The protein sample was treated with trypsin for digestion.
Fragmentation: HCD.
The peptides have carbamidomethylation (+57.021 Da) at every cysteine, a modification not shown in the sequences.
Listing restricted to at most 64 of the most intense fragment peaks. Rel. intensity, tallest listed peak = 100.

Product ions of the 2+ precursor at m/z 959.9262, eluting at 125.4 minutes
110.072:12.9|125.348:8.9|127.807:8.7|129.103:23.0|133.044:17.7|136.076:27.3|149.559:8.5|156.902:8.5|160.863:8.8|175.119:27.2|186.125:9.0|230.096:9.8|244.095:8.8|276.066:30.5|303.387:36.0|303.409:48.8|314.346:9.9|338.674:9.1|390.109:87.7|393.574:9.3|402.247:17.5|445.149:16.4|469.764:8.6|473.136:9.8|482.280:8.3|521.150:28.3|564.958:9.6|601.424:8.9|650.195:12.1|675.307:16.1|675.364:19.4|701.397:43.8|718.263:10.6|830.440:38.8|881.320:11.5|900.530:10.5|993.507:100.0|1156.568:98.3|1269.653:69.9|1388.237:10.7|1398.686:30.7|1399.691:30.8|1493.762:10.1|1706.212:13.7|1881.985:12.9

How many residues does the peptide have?
Residues: 15.

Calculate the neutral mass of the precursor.
M = (m/z − 1.00728) × 2 = 1917.838 Da.

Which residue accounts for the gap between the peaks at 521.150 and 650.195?
The step is 129.045; glutamate (E) has residue mass 129.043 and matches it.

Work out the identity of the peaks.
175.119 is y1 +R | 402.247 is y3 +NL | 701.397 is y6 +GLE | 830.440 is y7 +E | 993.507 is y8 +Y | 1156.568 is y9 +Y | 1269.653 is y10 +L | 1398.686 is y11 +E | 276.066 is b2 +CD | 390.109 is b3 +N | 521.150 is b4 +M | 650.195 is b5 +E | 133.044 is a1 | 244.095 is internal-EN | 136.076 is immonium Y | 1399.691 is y11 13C

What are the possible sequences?
CDNMELYYEGLENLR
P(correct): 99%